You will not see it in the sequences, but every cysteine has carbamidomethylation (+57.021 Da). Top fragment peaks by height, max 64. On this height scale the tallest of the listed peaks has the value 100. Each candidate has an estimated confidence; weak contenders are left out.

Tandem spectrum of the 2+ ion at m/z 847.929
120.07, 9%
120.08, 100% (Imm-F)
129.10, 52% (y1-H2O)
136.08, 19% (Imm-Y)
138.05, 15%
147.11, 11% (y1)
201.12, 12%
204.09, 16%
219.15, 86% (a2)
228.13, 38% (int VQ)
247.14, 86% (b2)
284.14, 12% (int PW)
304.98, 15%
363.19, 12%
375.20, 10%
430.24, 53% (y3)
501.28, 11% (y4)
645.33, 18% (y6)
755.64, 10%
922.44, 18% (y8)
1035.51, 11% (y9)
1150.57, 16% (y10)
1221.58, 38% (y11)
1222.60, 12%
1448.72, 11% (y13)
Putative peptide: VFVQADINYGSAPWK
Chance of being right: 0.99
Next best: none
Modifications: none
Calculated mass: 1693.8464 Da
Share of listed intensity explained: 84%
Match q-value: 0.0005
Neutral mass: 1693.843 Da

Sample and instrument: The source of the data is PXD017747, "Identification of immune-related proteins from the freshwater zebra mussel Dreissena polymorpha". Sample from Dreissena polymorpha. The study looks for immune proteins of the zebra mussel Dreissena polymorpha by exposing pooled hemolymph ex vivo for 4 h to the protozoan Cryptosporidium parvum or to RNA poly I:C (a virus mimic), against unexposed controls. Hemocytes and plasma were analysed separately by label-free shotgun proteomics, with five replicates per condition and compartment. enzyme=trypsin. The data come from Q Exactive HF.